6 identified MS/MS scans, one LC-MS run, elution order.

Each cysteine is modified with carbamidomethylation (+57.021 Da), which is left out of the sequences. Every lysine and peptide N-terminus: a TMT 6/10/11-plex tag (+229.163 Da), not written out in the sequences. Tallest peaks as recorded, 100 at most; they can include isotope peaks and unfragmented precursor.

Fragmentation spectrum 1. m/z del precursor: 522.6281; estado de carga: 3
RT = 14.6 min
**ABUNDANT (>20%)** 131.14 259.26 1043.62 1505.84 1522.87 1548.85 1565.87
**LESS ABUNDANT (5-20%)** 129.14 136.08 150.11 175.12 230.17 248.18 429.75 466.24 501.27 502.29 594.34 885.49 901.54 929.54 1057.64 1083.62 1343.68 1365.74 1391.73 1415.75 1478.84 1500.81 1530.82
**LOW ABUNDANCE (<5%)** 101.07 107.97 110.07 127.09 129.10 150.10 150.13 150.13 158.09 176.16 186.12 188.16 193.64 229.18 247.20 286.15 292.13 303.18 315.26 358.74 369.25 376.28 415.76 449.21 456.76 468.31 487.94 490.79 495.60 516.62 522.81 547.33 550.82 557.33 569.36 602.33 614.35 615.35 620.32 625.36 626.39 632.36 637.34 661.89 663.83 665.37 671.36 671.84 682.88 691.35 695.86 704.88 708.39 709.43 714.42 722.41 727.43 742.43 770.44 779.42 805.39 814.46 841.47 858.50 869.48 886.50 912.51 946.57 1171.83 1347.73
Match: RTNSGLLEYAGR (fairly confident, 90%)
Molecular formula: C64[13C]4H113N20[15N]O21; Matched intensity: 24%; Backbone bonds with an ion: 5 of 11
Explained peaks: reporter ion = 129.14 | reporter ion = 131.14 | Imm-Y = 136.08 | y1-NH3 = 158.09 | y1 = 175.12 | b1 2+ = 193.64 | tag ion = 230.17 | y3-NH3 = 286.15 | y3 = 303.18 | b6 2+ = 429.75 | y4-NH3 = 449.21 | y4 = 466.24 | prec-H2O 3+ = 516.62 | b8 2+ = 550.82 | b9 2+ = 632.36 | b4-NH3 = 671.36 | b6-NH3 = 841.47 | b6 = 858.50 | b8-NH3 = 1083.62 | prec = 1565.87

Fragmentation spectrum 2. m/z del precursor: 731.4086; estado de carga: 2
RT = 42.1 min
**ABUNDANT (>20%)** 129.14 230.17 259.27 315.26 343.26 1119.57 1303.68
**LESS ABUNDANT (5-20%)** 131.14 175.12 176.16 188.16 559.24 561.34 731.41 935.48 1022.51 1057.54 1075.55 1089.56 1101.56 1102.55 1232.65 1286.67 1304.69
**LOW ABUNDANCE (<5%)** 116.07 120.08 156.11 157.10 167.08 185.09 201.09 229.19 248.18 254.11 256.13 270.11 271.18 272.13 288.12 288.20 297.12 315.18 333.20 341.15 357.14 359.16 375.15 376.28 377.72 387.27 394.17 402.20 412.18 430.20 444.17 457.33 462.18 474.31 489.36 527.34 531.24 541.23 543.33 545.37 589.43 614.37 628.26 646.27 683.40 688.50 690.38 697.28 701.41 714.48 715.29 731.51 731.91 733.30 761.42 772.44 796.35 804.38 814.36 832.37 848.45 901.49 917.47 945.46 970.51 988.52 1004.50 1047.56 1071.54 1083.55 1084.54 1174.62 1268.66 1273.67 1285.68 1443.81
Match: IPSSSAESSVIR (confident, 99%)
Molecular formula: C59[13C]4H109N16[15N]O22; Matched intensity: 69%; Backbone bonds with an ion: 11 of 11
Explained peaks: reporter ion = 129.14 | reporter ion = 131.14 | internal PS-CO = 157.10 | internal PS-H2O = 167.08 | y1 = 175.12 | internal PS = 185.09 | internal AE = 201.09 | tag ion = 230.17 | internal PSS-H2O = 254.11 | internal SAE-H2O = 270.11 | y2-NH3 = 271.18 | internal PSS = 272.13 | internal SAE = 288.12 | y2 = 288.20 | a1 = 315.26 | b1 = 343.26 | internal PSSS = 359.16 | internal SSAE = 375.15 | y3 = 387.27 | internal PSSSA = 430.20 | y4 = 474.31 | b3 = 527.34 | y5-H2O = 543.33 | internal PSSSAE = 559.24 | y5 = 561.34 | b4 = 614.37 | b5-H2O = 683.40 | y6 = 690.38 | b5 = 701.41 | prec 2+ = 731.41 | prec 2+ isotope = 731.91 | y7 = 761.42 | b6 = 772.44 | y8 = 848.45 | b7 = 901.49 | y9-H2O = 917.47 | y9 = 935.48 | b8-H2O = 970.51 | b8 = 988.52 | y10-H2O = 1004.50 | y10 = 1022.51 | a9 = 1047.56 | b9-H2O = 1057.54 | b9 = 1075.55 | y11-H2O = 1101.56 | y11-NH3 = 1102.55 | y11 = 1119.57 | b10 = 1174.62

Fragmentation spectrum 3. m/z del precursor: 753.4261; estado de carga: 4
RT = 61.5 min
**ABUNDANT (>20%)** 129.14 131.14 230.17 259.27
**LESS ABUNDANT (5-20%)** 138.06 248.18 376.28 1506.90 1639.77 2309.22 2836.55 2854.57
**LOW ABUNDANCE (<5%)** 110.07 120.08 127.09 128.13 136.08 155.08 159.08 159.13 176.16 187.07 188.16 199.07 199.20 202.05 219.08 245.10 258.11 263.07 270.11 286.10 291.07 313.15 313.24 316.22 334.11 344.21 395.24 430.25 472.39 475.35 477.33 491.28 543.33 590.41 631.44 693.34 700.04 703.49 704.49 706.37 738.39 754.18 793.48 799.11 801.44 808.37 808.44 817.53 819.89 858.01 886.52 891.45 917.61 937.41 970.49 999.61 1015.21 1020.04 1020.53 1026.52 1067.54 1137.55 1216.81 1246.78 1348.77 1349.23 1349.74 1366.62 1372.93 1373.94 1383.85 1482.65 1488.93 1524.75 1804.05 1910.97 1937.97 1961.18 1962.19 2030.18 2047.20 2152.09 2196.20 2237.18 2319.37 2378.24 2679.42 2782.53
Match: NFSDDEKNDDVKVNILTK (fairly confident, 90%)
Molecular formula: C121[13C]16H224N28[15N]4O42; Matched intensity: 34%; Backbone bonds with an ion: 11 of 17
Explained peaks: Imm-F = 120.08 | reporter ion = 128.13 | reporter ion = 129.14 | reporter ion = 131.14 | tag ion = 230.17 | a1 = 316.22 | b1 = 344.21 | y1 = 376.28 | y2 = 477.33 | b2 = 491.28 | y3 = 590.41 | b4 = 693.34 | y4 = 703.49 | y4 isotope = 704.49 | y10-NH3 2+ = 793.48 | b5 = 808.37 | y5 = 817.53 | b10 2+ = 819.89 | b6 = 937.41 | y8 = 1372.93 | y8 isotope = 1373.94

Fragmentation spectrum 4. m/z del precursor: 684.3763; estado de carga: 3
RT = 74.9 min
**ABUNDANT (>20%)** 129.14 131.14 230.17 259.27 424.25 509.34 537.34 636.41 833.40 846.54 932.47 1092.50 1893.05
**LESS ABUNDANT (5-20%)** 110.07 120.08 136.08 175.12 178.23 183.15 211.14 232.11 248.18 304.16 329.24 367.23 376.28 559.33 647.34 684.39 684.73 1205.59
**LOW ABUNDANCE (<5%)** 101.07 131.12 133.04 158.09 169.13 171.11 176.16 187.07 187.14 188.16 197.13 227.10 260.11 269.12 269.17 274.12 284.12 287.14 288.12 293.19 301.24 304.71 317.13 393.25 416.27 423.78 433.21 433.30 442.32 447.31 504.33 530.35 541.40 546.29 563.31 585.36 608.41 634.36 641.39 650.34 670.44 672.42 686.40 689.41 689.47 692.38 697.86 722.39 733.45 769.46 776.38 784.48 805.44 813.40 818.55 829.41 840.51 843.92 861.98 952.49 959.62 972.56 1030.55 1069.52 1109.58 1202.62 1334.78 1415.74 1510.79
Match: HGIVPIICVGETLEER (confident, 99%)
Molecular formula: C87[13C]4H152N23[15N]O27S; Matched intensity: 61%; Backbone bonds with an ion: 15 of 15
Explained peaks: Imm-H = 110.07 | reporter ion = 129.14 | reporter ion = 131.14 | Imm-C(cam) = 133.04 | y1-NH3 = 158.09 | internal VP-CO = 169.13 | internal GI = 171.11 | y1 = 175.12 | internal PI-CO = 183.15 | internal GE = 187.07 | internal VP = 197.13 | internal PI = 211.14 | tag ion = 230.17 | internal CV-CO = 232.11 | internal CV = 260.11 | b3 2+ = 269.17 | internal IC = 274.12 | y2-NH3 = 287.14 | internal GET = 288.12 | y2 = 304.16 | internal CVG = 317.13 | b1 = 367.23 | b6 2+ = 423.78 | b2 = 424.25 | y3 = 433.21 | a3 = 509.34 | b3 = 537.34 | y4 = 546.29 | a4 = 608.41 | b4 = 636.41 | y5 = 647.34 | b5 = 733.45 | y6 = 776.38 | y14-H2O 2+ = 805.44 | a6 = 818.55 | y7 = 833.40 | b6 = 846.54 | y8 = 932.47 | b7 = 959.62 | y9 = 1092.50 | y10 = 1205.59 | y12 = 1415.74

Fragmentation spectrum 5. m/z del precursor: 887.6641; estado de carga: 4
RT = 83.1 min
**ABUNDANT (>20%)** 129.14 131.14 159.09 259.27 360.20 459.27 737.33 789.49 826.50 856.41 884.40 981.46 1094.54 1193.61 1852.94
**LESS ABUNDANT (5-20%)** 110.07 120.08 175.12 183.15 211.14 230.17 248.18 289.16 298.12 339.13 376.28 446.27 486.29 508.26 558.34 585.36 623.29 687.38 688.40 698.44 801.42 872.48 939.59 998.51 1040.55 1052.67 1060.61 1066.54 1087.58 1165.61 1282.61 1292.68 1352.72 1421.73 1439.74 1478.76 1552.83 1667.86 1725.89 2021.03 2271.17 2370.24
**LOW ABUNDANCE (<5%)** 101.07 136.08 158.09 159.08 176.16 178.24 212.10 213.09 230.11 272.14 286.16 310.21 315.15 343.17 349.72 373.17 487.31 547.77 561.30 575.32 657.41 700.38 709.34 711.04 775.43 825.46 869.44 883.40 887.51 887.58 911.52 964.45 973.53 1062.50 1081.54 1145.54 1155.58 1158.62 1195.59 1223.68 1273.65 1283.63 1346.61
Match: YDDNFPLVVWQTGSGTQSNM[+15.9949]NM[+15.9949]NEVVANR (confident, 99%)
Molecular formula: C148[13C]4H232N41[15N]O52S2; Matched intensity: 57%; Backbone bonds with an ion: 17 of 28
Explained peaks: Imm-Q = 101.07 | Imm-F = 120.08 | reporter ion = 129.14 | reporter ion = 131.14 | Imm-Y = 136.08 | y1-NH3 = 158.09 | internal TG = 159.08 | Imm-W = 159.09 | y1 = 175.12 | internal PL-CO = 183.15 | internal PL = 211.14 | internal QT-H2O = 212.10 | internal QT = 230.11 | tag ion = 230.17 | y2-NH3 = 272.14 | internal VW = 286.16 | y2 = 289.16 | internal PLV = 310.21 | internal WQ = 315.15 | y3-NH3 = 343.17 | y3 = 360.20 | y4 = 459.27 | b2 = 508.26 | y5 = 558.34 | b3 = 623.29 | y6 = 687.38 | a4 = 709.34 | b4 = 737.33 | y7 = 801.42 | a5 = 856.41 | b5 = 884.40 | b6 = 981.46 | y9-CH4SO = 998.51 | y9 = 1062.50 | a7 = 1066.54 | b7 = 1094.54 | y10-CH4SO = 1145.54 | a8 = 1165.61 | b8 = 1193.61 | b9 = 1292.68 | y12-CH4SO = 1346.61 | b10 = 1478.76

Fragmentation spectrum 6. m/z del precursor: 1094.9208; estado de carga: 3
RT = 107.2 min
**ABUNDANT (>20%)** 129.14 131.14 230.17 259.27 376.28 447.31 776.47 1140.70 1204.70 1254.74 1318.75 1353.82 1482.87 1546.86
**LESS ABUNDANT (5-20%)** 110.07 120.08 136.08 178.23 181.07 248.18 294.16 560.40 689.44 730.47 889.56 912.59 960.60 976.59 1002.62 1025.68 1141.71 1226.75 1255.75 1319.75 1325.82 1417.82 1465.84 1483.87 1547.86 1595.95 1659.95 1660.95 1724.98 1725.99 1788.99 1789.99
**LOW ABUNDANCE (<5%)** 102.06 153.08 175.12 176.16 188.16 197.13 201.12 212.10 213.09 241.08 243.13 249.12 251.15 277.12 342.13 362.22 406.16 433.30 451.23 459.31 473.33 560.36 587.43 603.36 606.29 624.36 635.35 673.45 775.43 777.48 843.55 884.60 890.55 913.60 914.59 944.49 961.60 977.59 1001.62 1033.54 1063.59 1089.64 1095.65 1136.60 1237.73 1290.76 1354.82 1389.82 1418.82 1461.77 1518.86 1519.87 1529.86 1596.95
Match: KM[+15.9949]LELDNVELEFEEEALSEIAK (confident, 99%)
Molecular formula: C137[13C]12H243N28[15N]3O48S; Matched intensity: 70%; Backbone bonds with an ion: 16 of 21
Explained peaks: Imm-E = 102.06 | Imm-F = 120.08 | reporter ion = 129.14 | reporter ion = 131.14 | tag ion = 230.17 | y1 = 376.28 | internal EFE = 406.16 | y2 = 447.31 | y3 = 560.40 | b1 = 587.43 | y4 = 689.44 | y5 = 776.47 | y5 isotope = 777.48 | y6 = 889.56 | b4-CH4SO = 912.59 | b4-CH4SO isotope = 913.60 | y7 = 960.60 | y7 isotope = 961.60 | b4 = 976.59 | b4 isotope = 977.59 | b5-CH4SO = 1025.68 | y8 = 1089.64 | b6-CH4SO = 1140.70 | b6-CH4SO isotope = 1141.71 | b6 = 1204.70 | b7-CH4SO = 1254.74 | b7-CH4SO isotope = 1255.75 | a7 = 1290.76 | b7 = 1318.75 | b7 isotope = 1319.75 | b8-CH4SO = 1353.82 | b8-CH4SO isotope = 1354.82 | a8 = 1389.82 | b8 = 1417.82 | b8 isotope = 1418.82 | b9-CH4SO = 1482.87 | b9-CH4SO isotope = 1483.87 | a9 = 1518.86 | a9 isotope = 1519.87 | b9 = 1546.86 | b9 isotope = 1547.86 | b10-CH4SO = 1595.95 | b10-CH4SO isotope = 1596.95 | b10 = 1659.95 | b10 isotope = 1660.95 | b11-CH4SO = 1724.98 | b11-CH4SO isotope = 1725.99 | b11 = 1788.99 | b11 isotope = 1789.99

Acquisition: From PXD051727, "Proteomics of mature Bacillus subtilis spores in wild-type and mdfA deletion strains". Organism of origin: Bacillus subtilis PY79. Experimental condition: strain: PY79; material: mature spores; extract: high pH reversed-phase peptide fraction; fraction: 4. Cleavage enzyme: trypsin. Run on Orbitrap Fusion.